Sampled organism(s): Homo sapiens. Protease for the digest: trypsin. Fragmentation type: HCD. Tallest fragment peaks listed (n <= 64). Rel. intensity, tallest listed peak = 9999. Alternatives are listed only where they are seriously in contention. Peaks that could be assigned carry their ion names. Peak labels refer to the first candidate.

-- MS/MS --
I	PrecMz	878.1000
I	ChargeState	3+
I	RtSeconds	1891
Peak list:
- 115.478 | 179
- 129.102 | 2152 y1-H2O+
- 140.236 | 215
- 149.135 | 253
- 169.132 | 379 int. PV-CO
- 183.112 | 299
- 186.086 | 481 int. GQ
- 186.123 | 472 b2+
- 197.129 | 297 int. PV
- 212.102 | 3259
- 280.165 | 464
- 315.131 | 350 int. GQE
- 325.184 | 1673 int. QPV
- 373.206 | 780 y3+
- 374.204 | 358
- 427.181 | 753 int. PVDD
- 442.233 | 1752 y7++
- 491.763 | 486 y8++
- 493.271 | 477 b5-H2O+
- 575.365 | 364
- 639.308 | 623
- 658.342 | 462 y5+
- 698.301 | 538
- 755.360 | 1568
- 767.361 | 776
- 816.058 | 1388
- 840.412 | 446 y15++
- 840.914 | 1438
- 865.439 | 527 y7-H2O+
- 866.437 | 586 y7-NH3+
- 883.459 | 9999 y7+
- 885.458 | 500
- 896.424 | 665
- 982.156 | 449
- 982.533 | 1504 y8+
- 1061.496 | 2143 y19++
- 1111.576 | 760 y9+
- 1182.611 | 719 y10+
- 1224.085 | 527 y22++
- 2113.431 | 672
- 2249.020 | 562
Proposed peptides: {"GKPN[+0.9840]IGQEQPVDDAAEVPQREPEK": "55%", "GKPNIGQEQPVDDAAEVPQREPEK as its M+1 isotope": "30%", "another sequence or form": "15%"}
Taxon: Homo sapiens